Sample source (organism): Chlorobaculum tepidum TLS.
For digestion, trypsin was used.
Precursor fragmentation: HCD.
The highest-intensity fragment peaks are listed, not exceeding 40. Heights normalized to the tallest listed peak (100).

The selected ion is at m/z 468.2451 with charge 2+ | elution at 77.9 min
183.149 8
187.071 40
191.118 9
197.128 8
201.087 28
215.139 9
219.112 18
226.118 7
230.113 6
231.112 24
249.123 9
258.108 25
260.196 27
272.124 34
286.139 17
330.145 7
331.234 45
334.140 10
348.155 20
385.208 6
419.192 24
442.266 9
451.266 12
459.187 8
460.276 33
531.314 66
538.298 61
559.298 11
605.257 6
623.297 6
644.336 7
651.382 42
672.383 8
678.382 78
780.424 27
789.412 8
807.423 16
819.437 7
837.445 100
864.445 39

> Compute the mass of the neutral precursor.
934.476 Da = 2 × (m/z − 1.00728).

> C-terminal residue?
Lysine (K).

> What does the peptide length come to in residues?
Length: 9 residues.

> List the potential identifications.
AGEFAEALK [0.99]

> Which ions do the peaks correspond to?
a(3): 230.113
b(3): 258.108
y(2): 260.196
int. AEA: 272.124
int. EFA-H2O: 330.145
y(3): 331.234
int. GEF: 334.140
int. EFA: 348.155
int. AEAL: 385.208
int. FAEA: 419.192
y(4)-H2O: 442.266
y(4): 460.276
y(5): 531.314
b(6): 605.257
y(6): 678.382
y(7)-H2O: 789.412
y(7): 807.423
y(8): 864.445
Apparently also in the isolation window: VGEISYIR [z=2] - b(3) 286.139, y(3) 451.266, y(4) 538.298, y(5) 651.382, y(6) 780.424, y(7) 837.445